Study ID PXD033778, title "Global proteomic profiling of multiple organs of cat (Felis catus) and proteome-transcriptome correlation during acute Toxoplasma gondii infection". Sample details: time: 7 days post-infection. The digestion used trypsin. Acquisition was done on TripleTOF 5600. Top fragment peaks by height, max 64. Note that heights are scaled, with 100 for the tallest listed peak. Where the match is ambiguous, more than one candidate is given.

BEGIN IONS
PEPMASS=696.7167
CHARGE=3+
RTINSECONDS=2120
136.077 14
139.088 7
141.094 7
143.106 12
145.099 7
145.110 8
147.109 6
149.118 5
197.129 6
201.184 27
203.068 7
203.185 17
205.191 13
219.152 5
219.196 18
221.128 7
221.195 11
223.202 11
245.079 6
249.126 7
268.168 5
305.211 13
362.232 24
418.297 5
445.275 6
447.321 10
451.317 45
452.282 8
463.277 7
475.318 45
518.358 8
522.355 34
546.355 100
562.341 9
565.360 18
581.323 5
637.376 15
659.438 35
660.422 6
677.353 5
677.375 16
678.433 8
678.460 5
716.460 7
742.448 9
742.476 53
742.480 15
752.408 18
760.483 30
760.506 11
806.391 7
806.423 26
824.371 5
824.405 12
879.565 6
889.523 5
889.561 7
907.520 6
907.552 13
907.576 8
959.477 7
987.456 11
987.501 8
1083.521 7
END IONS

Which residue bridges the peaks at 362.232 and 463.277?
Observed 101.045, residue mass 101.048, matched to threonine (T).

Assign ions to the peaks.
451.317: y1 +K[iTRAQ8plex], 565.360: y2 +N, 678.433: y3 +L, 362.232: b1 +[iTRAQ8plex]-G, 463.277: b2 +T, 562.341: b3 +V, 677.375: b4 +D, 806.423: b5 +E, 452.282: y5-NH3^2+, 445.275: b2-H2O, 305.211: intact tag

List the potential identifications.
[iTRAQ8plex]-GTVDEFSGAELLNK[iTRAQ8plex] - almost certain
Likely interfering peptide: [iTRAQ8plex]-GLAITFVSDENDAK[iTRAQ8plex] [z=3] - 475.318: b2, 522.355: y2, 546.355: b3, 637.376: y3, 659.438: b4, 760.483: b5, 907.552: b6